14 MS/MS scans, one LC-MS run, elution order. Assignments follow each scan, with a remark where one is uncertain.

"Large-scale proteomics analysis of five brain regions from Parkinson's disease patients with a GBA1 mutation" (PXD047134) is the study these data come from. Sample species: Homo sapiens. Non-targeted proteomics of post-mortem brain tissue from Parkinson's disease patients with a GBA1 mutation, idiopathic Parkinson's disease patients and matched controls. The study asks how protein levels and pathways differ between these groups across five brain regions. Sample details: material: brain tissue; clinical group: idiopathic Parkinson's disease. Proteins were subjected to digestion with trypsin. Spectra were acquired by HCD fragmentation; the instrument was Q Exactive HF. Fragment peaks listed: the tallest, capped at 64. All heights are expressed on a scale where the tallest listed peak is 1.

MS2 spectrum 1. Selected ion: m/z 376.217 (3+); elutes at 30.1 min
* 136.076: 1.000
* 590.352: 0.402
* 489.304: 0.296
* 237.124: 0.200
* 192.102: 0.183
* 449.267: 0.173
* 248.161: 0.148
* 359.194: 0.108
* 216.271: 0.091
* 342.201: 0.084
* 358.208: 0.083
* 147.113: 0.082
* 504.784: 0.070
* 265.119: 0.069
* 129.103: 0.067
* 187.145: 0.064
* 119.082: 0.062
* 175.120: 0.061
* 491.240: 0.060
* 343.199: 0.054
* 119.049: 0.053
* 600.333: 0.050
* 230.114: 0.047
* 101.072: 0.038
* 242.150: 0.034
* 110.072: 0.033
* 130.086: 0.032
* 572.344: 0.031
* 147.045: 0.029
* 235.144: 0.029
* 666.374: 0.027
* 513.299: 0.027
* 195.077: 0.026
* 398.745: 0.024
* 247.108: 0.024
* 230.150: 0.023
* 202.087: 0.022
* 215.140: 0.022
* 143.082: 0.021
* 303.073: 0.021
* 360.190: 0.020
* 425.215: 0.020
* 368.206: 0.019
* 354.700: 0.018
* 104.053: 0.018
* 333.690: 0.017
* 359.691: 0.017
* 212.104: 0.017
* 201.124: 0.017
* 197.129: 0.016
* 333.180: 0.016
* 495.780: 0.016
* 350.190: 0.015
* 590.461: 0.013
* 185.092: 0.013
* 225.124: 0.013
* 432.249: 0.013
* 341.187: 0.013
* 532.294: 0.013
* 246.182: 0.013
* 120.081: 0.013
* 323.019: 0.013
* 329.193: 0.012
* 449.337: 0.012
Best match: TQTLPSR(me)GPR (prob. 0.40); or something else (prob. 0.60)
Peaks accounted for:
* 101.072 = Q immonium
* 175.120 = y1
* 212.104 = b2-18
* 230.114 = b2
* 329.193 = y3
* 333.690 = y6-17(2+)
* 342.201 = y6(2+)
* 398.745 = y7(2+)
* 449.267 = y8(2+)
* 504.784 = y9-17(2+)
* 513.299 = y9(2+)
* 666.374 = y6-17

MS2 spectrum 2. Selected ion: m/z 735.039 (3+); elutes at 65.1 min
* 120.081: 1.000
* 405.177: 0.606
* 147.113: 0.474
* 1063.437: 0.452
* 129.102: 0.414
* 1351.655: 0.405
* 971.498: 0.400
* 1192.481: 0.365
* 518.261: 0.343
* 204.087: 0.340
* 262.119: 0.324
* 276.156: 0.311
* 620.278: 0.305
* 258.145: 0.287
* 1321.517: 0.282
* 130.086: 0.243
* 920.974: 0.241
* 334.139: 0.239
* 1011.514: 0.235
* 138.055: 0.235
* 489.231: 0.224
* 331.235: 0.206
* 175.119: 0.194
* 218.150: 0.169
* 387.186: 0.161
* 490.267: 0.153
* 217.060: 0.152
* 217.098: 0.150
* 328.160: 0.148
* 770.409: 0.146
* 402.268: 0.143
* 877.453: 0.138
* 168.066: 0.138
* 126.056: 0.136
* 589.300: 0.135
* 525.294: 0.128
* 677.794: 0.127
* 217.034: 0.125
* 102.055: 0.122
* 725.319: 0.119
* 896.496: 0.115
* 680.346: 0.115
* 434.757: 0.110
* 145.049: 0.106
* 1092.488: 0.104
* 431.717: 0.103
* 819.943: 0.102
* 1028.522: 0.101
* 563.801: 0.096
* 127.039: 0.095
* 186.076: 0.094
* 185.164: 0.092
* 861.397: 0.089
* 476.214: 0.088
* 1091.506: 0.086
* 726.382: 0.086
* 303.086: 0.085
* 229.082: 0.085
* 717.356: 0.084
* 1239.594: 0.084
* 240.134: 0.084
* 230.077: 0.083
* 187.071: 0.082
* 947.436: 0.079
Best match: FNTSDVSAIEKN(deam)KEGLHNAK (prob. 0.85); or FNTSDVSAIEKNKEGLHN(deam)AK (prob. 0.10)
Peaks accounted for, assuming the first:
* 102.055 = E immonium
* 120.081 = F immonium
* 129.102 = y1-18
* 130.086 = y1-17
* 147.113 = y1
* 218.150 = y2
* 240.134 = int VSA-18
* 258.145 = int VSA
* 262.119 = b2
* 770.409 = y14(2+)
* 819.943 = y15(2+)
* 877.453 = y16(2+)
* 896.496 = y8
* 920.974 = y17(2+)
* 971.498 = y18(2+)
* 1011.514 = y9
* 1028.522 = y19(2+)

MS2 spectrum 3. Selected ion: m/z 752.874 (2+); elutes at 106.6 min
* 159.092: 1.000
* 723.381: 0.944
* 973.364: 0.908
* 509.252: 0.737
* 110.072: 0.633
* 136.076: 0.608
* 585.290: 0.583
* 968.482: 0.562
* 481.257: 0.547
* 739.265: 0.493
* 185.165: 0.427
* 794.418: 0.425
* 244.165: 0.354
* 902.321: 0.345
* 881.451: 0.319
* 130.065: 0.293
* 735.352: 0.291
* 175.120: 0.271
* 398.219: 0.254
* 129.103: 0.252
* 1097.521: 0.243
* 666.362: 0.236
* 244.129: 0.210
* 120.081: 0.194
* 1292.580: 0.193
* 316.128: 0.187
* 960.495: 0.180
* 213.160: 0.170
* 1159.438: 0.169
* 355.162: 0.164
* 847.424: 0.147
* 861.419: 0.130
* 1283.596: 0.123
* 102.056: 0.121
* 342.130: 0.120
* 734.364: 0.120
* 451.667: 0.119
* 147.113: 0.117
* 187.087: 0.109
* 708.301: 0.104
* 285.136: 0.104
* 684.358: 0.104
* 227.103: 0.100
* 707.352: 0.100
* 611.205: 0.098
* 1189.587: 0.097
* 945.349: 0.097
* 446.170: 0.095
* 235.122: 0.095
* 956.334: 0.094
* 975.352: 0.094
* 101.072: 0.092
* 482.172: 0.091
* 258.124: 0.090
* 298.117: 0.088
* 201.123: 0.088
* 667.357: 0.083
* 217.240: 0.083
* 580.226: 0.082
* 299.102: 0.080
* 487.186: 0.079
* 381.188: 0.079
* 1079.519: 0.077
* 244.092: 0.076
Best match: VLCGGDIYVPEDPK (prob. 0.99)
Peaks accounted for:
* 102.056 = E immonium
* 129.103 = y1-18
* 136.076 = Y immonium
* 147.113 = y1
* 185.165 = a2
* 213.160 = b2
* 244.165 = y2
* 585.290 = y5
* 684.358 = y6
* 847.424 = y7
* 960.495 = y8
* 1189.587 = y11
* 1292.580 = y12

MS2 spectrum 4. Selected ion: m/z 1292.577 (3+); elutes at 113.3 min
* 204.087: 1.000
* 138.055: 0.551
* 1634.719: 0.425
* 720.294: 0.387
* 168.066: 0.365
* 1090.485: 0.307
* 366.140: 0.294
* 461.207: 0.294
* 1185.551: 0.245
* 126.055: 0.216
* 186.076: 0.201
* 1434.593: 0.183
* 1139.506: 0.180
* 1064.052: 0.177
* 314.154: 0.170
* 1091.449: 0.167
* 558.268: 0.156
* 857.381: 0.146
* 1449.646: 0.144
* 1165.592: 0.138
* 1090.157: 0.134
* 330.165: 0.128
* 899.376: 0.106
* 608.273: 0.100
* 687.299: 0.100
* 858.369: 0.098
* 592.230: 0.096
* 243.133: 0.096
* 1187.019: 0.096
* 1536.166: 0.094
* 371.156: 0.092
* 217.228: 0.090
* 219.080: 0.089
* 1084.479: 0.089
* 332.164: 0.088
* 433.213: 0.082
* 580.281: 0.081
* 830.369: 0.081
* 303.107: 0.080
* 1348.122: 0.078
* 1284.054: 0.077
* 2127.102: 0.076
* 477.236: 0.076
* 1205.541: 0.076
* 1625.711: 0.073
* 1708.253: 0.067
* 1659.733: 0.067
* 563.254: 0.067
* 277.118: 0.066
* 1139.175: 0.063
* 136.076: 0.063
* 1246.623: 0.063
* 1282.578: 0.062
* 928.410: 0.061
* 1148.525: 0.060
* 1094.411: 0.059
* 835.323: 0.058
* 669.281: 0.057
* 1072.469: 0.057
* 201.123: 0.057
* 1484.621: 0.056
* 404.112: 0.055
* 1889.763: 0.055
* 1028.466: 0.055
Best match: MSLEFPTGDSTQPN(deam)GGLSHTGTPKPSGVQMDQPC(cam)C(cam)R (prob. 0.80); or something else (prob. 0.20)
Peaks accounted for:
* 219.080 = b2
* 314.154 = b3-18
* 330.165 = int SLE
* 332.164 = b3
* 371.156 = int PTGD
* 433.213 = a4
* 461.207 = b4
* 477.236 = int SLEF
* 580.281 = a5
* 592.230 = y4
* 608.273 = b5
* 669.281 = y11(2+)
* 720.294 = y5
* 830.369 = y14(2+)
* 835.323 = y6
* 1028.466 = y18(2+)
* 1094.411 = y8
* 1148.525 = b23-18(2+)
* 1185.551 = y22(2+)
* 1282.578 = y24-18(2+)
* 1434.593 = y12
* 1449.646 = y27(2+)
* 1625.711 = y31-18(2+)
* 1634.719 = y31(2+)
* 1659.733 = y14
* 1708.253 = y32(2+)

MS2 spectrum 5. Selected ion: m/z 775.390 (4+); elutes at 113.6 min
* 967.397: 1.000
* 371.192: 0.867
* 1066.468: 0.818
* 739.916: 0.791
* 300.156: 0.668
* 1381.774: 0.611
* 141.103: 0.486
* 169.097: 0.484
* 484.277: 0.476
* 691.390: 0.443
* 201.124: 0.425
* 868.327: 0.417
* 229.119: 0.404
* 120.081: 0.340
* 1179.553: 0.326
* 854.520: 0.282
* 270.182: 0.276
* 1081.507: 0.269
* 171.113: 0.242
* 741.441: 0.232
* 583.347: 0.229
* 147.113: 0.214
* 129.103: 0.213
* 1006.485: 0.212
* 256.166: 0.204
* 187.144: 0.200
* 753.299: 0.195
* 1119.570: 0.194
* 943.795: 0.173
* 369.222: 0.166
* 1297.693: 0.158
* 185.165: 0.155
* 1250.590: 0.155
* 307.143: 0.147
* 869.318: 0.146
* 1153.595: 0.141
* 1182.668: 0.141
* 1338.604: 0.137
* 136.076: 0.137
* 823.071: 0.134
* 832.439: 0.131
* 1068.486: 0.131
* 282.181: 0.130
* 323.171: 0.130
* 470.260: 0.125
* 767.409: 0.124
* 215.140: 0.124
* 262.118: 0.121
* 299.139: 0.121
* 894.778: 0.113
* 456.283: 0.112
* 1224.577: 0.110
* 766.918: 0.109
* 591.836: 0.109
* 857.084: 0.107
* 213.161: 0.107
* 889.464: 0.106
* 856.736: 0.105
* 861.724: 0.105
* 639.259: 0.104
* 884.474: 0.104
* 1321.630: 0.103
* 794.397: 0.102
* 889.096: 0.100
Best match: IGVFNTSGGSHSGQNSGTLN(deam)GGDVINLRPNK (prob. 0.85); or something else (prob. 0.15)
Peaks accounted for:
* 120.081 = F immonium
* 129.103 = y1-18
* 147.113 = y1
* 171.113 = b2
* 270.182 = b3
* 591.836 = y11(2+)
* 741.441 = y6
* 823.071 = y25(3+)
* 854.520 = y7
* 894.778 = y27(3+)
* 943.795 = y28(3+)
* 1179.553 = b25(2+)
* 1182.668 = y11
* 1297.693 = y12

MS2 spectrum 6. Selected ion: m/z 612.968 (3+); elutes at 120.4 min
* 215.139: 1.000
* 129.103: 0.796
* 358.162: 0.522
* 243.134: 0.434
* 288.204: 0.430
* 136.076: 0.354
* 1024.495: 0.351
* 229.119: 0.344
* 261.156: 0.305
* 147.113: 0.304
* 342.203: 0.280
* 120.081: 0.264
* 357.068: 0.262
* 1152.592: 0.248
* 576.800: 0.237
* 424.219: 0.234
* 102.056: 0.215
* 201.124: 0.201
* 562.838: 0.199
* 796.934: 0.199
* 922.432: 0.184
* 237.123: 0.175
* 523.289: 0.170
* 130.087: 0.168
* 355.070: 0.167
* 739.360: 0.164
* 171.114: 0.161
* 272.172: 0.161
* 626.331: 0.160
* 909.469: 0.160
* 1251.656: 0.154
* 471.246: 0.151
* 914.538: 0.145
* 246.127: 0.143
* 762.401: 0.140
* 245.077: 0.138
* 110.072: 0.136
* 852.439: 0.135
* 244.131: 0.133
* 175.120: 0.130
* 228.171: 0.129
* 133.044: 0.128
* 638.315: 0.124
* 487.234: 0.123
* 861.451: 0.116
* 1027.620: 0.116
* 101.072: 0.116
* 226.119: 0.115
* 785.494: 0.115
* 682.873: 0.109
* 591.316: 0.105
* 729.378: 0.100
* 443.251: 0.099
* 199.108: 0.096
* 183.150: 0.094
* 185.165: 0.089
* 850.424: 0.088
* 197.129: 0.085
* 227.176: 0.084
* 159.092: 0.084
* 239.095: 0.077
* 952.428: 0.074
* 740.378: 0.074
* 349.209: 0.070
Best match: C(cam)INVLSEVC(cam)GQDITTK (prob. 0.85); or something else (prob. 0.15)
Peaks accounted for:
* 101.072 = Q immonium
* 102.056 = E immonium
* 129.103 = y1-18
* 130.087 = y1-17
* 133.044 = a1
* 147.113 = y1
* 246.127 = a2
* 349.209 = y3
* 487.234 = b4
* 762.401 = y7
* 922.432 = y8

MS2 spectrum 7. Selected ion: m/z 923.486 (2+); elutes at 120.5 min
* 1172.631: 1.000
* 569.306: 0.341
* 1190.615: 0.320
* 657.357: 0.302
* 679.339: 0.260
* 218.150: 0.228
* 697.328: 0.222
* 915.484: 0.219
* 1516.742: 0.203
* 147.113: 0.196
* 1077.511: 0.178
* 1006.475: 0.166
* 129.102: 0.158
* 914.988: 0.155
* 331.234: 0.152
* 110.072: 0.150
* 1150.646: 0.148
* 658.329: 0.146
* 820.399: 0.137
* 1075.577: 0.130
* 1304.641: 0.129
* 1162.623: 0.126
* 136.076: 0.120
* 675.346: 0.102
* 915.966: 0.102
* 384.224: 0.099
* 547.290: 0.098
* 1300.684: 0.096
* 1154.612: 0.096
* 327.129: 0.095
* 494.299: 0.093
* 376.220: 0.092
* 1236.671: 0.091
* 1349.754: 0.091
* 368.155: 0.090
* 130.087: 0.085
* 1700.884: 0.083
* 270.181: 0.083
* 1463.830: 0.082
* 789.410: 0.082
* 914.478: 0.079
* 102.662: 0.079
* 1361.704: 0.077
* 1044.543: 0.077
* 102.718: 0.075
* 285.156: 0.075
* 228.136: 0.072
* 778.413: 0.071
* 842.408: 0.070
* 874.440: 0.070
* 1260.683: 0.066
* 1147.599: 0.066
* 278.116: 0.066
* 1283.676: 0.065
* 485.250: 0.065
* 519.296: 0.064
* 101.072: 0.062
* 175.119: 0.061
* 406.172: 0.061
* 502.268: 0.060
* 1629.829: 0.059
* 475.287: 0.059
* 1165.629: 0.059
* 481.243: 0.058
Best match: AIYHTLNLCNIDVTQK (prob. 0.80); or something else (prob. 0.20)
Peaks accounted for:
* 101.072 = Q immonium
* 110.072 = H immonium
* 129.102 = y1-18
* 130.087 = y1-17
* 136.076 = Y immonium
* 147.113 = y1
* 376.220 = y3
* 475.287 = y4
* 485.250 = b4
* 914.478 = p-18(2+)
* 1147.599 = y10
* 1260.683 = y11
* 1361.704 = y12

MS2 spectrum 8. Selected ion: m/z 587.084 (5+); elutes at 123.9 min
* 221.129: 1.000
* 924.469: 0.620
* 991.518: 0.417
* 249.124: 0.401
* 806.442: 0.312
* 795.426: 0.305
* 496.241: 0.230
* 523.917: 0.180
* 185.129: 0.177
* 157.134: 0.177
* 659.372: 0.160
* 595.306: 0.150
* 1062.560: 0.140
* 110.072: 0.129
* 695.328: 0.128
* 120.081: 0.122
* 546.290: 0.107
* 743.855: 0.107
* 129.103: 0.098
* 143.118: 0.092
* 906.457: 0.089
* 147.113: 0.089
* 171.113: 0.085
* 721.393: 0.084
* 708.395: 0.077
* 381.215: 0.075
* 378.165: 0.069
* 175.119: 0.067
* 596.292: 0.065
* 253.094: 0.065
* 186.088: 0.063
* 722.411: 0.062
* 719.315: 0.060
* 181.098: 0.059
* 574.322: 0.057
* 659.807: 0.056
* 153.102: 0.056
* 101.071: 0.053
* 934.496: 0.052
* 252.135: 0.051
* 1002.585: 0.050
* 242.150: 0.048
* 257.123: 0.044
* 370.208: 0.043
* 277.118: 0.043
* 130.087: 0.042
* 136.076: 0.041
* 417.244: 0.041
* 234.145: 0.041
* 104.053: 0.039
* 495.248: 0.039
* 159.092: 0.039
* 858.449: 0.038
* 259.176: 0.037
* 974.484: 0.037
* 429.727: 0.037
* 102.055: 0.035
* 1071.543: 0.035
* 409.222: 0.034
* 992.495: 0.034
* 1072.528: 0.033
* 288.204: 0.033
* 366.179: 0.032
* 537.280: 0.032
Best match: unassigned

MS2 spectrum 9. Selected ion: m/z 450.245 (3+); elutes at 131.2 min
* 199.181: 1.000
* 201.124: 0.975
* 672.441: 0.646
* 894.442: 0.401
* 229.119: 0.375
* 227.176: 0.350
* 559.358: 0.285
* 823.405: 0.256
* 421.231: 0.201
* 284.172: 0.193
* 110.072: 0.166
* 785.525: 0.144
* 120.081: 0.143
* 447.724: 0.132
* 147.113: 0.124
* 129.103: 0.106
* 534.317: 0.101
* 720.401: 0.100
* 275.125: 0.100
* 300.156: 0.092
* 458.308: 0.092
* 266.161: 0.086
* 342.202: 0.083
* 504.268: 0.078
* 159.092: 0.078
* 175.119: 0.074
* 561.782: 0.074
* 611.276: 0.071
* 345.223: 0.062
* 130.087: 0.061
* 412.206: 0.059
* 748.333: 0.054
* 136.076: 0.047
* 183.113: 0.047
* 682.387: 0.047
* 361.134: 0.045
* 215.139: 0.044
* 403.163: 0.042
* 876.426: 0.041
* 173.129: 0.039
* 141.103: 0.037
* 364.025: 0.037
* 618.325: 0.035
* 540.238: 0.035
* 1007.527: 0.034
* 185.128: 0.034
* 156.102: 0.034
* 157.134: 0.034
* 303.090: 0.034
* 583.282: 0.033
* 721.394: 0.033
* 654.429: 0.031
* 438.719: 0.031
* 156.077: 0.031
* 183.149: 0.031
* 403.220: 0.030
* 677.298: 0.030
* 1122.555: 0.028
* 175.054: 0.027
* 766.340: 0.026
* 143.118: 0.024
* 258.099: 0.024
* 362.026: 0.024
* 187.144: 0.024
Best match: LLDIACWIHHK (prob. 0.99)
Peaks accounted for:
* 110.072 = H immonium
* 129.103 = y1-18
* 130.087 = y1-17
* 147.113 = y1
* 157.134 = int IA-28
* 159.092 = W immonium
* 175.054 = int AC
* 185.128 = int IA
* 199.181 = a2
* 201.124 = int LD-28
* 227.176 = b2
* 229.119 = int LD
* 266.161 = y2-18
* 275.125 = int HH
* 284.172 = y2
* 300.156 = int DIA
* 342.202 = b3
* 361.134 = int ACW
* 403.163 = int DIAC
* 403.220 = y3-18
* 412.206 = y6(2+)
* 421.231 = y3
* 447.724 = y7(2+)
* 504.268 = y8(2+)
* 534.317 = y4
* 540.238 = int CWIH
* 561.782 = y9(2+)
* 618.325 = y10(2+)
* 720.401 = y5
* 823.405 = y6
* 894.442 = y7
* 1007.527 = y8
* 1122.555 = y9

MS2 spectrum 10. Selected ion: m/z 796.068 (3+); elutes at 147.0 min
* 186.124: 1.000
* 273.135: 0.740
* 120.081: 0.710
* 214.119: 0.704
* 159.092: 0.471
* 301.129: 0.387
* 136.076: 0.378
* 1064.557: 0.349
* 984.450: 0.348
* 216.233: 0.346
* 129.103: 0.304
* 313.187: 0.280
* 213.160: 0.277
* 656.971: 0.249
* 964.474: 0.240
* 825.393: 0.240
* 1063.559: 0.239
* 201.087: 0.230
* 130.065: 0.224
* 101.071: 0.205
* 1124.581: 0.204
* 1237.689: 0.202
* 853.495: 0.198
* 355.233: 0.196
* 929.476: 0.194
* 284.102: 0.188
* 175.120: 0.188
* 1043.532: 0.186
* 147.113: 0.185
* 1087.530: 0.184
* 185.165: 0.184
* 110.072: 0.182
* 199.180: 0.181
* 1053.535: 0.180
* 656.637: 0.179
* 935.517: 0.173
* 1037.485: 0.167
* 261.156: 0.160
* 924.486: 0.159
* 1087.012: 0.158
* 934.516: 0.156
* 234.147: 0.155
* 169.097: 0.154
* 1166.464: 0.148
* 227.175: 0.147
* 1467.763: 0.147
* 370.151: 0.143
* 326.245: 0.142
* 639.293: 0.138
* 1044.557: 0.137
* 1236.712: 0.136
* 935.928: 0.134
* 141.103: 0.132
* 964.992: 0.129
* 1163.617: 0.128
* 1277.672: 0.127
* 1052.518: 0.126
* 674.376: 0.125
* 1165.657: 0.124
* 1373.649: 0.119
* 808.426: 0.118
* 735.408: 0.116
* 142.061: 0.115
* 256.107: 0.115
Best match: NWSAAGNAFCQAAQLHLQLQSK (prob. 0.80); or something else (prob. 0.20)
Peaks accounted for:
* 101.071 = Q immonium
* 110.072 = H immonium
* 120.081 = F immonium
* 129.103 = y1-18
* 147.113 = y1
* 159.092 = W immonium
* 234.147 = y2
* 273.135 = a2
* 284.102 = b2-17
* 301.129 = b2
* 313.187 = int AQL
* 355.233 = int LQL
* 370.151 = b3-18
* 674.376 = y12-17(2+)
* 853.495 = y7
* 1043.532 = y20(2+)
* 1165.657 = y10
* 1236.712 = y11
* 1467.763 = y13

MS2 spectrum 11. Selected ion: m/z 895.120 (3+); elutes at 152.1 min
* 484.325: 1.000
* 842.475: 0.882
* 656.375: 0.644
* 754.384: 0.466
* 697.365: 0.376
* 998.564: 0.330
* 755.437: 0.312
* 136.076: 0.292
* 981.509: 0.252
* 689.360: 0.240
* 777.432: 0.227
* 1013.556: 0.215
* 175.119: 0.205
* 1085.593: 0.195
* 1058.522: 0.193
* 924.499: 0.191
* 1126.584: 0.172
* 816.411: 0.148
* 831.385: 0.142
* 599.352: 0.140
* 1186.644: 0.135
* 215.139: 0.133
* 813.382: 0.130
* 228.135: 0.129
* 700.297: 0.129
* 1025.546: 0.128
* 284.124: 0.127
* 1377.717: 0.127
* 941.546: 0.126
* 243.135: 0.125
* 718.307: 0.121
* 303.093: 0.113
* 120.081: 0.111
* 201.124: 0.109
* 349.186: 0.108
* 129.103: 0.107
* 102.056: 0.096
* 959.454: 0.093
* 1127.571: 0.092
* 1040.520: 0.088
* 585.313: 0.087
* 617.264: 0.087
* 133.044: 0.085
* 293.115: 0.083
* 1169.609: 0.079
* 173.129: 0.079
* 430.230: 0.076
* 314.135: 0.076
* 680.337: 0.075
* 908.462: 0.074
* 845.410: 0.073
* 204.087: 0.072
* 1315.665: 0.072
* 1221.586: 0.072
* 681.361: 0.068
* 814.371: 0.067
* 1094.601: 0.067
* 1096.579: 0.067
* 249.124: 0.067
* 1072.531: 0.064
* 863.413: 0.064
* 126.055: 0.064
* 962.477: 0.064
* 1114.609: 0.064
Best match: ETVSQRPGATVPTDFATFPSSAFLR isolated at M+1 (prob. 0.45); or ETVSQ(deam)RPGATVPTDFATFPSSAFLR (prob. 0.10); or something else (prob. 0.45)
Peaks accounted for, assuming the first:
* 102.056 = a1
* 120.081 = F immonium
* 175.119 = y1
* 777.432 = y7
* 908.462 = b9-18
* 924.499 = y8
* 1025.546 = y9
* 1096.579 = y10
* 1126.584 = b11

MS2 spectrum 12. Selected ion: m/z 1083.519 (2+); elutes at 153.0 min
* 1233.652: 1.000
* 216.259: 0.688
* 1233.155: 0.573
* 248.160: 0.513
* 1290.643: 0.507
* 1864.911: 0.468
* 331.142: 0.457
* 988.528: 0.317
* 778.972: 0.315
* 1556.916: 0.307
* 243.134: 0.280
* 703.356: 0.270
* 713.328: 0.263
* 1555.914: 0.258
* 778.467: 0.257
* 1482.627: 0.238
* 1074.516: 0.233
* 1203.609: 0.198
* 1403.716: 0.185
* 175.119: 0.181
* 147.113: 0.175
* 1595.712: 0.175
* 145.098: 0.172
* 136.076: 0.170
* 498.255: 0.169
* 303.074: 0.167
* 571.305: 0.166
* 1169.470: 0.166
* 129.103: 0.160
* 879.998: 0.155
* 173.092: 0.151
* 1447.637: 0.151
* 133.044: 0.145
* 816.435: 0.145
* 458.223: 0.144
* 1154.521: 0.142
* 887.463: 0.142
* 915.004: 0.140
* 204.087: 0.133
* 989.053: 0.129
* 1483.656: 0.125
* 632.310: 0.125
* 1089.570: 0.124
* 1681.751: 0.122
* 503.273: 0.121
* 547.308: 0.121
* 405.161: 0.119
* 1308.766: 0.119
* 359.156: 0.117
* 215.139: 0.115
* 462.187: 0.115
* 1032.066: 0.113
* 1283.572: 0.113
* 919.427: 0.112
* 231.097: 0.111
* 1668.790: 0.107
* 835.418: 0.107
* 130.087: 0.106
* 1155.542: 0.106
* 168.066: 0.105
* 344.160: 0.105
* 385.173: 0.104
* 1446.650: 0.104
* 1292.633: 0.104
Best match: VTEQLIEAISNGDFESYTK and a sodium ion in place of a proton (+21.982 Da), position not fixed by the fragments (prob. 0.40); or something else (prob. 0.60)
Peaks accounted for:
* 129.103 = y1-18
* 130.087 = y1-17
* 136.076 = Y immonium
* 147.113 = y1
* 248.160 = y2
* 458.223 = b4
* 498.255 = y4
* 571.305 = b5
* 835.418 = b7
* 1074.516 = p-18(2+)
* 1482.627 = y13
* 1595.712 = y14
* 1668.790 = b15

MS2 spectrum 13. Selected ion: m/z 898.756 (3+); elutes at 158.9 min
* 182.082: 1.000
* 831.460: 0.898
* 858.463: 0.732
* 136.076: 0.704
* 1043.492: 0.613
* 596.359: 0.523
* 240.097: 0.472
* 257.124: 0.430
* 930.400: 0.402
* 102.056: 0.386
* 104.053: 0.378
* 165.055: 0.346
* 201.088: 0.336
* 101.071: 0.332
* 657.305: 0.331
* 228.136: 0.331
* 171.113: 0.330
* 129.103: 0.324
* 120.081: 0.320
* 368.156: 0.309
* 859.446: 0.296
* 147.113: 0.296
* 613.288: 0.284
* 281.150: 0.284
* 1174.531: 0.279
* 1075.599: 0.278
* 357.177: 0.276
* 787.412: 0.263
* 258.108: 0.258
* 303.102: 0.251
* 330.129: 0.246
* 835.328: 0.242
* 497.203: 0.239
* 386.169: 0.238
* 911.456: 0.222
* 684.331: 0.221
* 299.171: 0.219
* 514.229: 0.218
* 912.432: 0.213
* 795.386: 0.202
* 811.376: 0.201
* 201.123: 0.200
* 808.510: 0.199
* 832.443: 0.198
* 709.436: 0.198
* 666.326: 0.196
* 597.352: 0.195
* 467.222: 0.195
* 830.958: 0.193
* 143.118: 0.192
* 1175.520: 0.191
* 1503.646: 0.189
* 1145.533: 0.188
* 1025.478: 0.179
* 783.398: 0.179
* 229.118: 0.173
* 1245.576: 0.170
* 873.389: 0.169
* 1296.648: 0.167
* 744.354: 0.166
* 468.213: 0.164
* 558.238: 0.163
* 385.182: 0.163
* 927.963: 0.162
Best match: VAEDLESEGLMAEEVQAVQQQEVY (prob. 0.90)
Peaks accounted for:
* 101.071 = Q immonium
* 102.056 = E immonium
* 104.053 = M immonium
* 136.076 = Y immonium
* 143.118 = a2
* 171.113 = b2
* 182.082 = y1
* 281.150 = y2
* 299.171 = int VQA
* 330.129 = int AEE
* 357.177 = int EVQ
* 368.156 = int QQE-18
* 385.182 = int QQQ
* 386.169 = int QQE
* 514.229 = int QQQE
* 657.305 = b6
* 744.354 = b7
* 873.389 = b8
* 930.400 = b9
* 1025.478 = b10-18
* 1043.492 = b10
* 1174.531 = b11
* 1245.576 = b12
* 1503.646 = b14

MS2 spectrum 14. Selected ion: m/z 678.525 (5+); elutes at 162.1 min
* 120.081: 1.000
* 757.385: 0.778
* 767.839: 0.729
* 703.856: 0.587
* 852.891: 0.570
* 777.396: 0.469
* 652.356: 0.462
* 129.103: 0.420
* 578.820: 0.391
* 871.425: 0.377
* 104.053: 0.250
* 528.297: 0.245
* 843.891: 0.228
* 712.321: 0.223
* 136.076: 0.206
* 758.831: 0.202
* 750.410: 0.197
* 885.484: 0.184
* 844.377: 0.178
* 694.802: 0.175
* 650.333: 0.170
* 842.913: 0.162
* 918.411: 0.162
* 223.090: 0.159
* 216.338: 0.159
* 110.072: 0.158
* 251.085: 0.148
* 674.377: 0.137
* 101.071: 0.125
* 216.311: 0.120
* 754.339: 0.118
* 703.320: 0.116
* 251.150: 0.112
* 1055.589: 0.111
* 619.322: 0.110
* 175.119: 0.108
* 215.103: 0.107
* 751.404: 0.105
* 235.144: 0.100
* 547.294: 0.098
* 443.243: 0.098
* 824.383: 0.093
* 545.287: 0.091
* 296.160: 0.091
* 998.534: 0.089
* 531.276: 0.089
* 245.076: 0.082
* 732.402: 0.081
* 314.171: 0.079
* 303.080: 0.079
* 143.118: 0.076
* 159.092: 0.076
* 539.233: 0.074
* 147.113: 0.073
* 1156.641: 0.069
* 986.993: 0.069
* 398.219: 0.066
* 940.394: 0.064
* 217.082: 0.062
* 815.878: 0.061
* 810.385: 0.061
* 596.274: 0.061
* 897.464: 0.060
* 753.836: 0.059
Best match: EGSTHNWQHITDQIGMFCFTGLKPEQVER (prob. 0.90)
Peaks accounted for:
* 101.071 = Q immonium
* 104.053 = M immonium
* 110.072 = H immonium
* 120.081 = F immonium
* 159.092 = W immonium
* 175.119 = y1
* 217.082 = int TD
* 223.090 = int FC-28
* 251.085 = int FC
* 251.150 = int HI
* 443.243 = y7(2+)
* 528.297 = y9(2+)
* 539.233 = b9(2+)
* 578.820 = y10(2+)
* 652.356 = y11(2+)
* 694.802 = b12-18(2+)
* 703.856 = y12(2+)
* 757.385 = y6
* 758.831 = b13-18(2+)
* 767.839 = b13(2+)
* 777.396 = y13(2+)
* 824.383 = b14(2+)
* 842.913 = y14(2+)
* 843.891 = b15-18(2+)
* 844.377 = b15-17(2+)
* 852.891 = b15(2+)
* 871.425 = y15(2+)
* 885.484 = y7
* 918.411 = b16(2+)
* 940.394 = b8
* 1055.589 = y9
* 1156.641 = y10